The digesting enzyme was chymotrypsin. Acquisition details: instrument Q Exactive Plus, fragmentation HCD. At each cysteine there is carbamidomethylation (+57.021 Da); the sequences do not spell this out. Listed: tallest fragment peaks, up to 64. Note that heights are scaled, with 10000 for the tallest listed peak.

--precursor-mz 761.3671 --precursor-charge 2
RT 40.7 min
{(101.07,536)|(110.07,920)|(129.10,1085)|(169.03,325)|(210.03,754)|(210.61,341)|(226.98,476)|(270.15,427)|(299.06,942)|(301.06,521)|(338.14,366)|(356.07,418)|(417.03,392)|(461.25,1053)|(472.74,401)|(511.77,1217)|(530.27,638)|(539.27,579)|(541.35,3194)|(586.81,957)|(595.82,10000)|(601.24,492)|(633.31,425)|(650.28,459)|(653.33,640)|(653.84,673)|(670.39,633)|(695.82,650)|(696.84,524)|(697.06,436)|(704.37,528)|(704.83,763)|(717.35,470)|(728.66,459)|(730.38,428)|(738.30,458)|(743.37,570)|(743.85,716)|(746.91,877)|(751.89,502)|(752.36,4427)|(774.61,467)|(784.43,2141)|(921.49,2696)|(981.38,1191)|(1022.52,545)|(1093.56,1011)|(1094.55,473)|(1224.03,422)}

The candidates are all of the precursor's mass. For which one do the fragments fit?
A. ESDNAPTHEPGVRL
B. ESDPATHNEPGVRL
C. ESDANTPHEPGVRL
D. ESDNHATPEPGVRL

B, sequence ESDPATHNEPGVRL. Matched b and y ions by option: 7 for A, 15 for B, 7 for C and 7 for D.

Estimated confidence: 0.99
Labelled peaks: 110.07 Imm-H, 461.25 y(8)(2+), 511.77 y(9)(2+), 541.35 y(5), 586.81 y(11)-18(2+), 595.82 y(11)(2+), 601.24 b(6), 650.28 internal PATHNE, 653.33 y(12)(2+), 670.39 y(6), 695.82 b(13)(2+), 696.84 y(13)(2+), 738.30 b(7), 752.36 precursor-18(2+), 784.43 y(7), 921.49 y(8), 981.38 b(9), 1022.52 y(9), 1093.56 y(10)